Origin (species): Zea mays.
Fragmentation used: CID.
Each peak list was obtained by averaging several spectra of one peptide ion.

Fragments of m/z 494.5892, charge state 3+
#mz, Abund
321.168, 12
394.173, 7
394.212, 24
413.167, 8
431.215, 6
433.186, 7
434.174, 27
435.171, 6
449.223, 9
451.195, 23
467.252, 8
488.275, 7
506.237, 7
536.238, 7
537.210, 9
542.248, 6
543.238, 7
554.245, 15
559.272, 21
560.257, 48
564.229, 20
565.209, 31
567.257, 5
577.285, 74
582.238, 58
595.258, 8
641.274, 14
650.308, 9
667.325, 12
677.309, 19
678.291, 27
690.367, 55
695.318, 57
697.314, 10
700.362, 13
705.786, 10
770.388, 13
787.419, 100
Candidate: QQHGMLPIQQSSK 99%
Molecular formula: C62H104N20O20S | Theoretical neutral mass: 1480.7456 Da | Matched intensity: 85% | Bonds covered: 8 of 12 | Residues whose order the peaks leave open: Q1-H3, S11-K13
Peaks accounted for:
321.17 → y3+ +SSK
449.22 → y4+ +Q
577.29 → y5+ +Q
690.37 → y6+ +I
787.42 → y7+ +P
394.21 → y7++
394.17 → b3+ +QQH
451.20 → b4+ +G
582.24 → b5+ +M
695.32 → b6+ +L
431.22 → y4-H2O+
559.27 → y5-H2O+
560.26 → y5-NH3+
770.39 → y7-NH3+
433.19 → b4-H2O+
434.17 → b4-NH3+
564.23 → b5-H2O+
565.21 → b5-NH3+
677.31 → b6-H2O+
678.29 → b6-NH3+
554.25 → a5+
667.33 → a6+
467.25 → int(PIQQ)
435.17 → b4-NH3+ isotope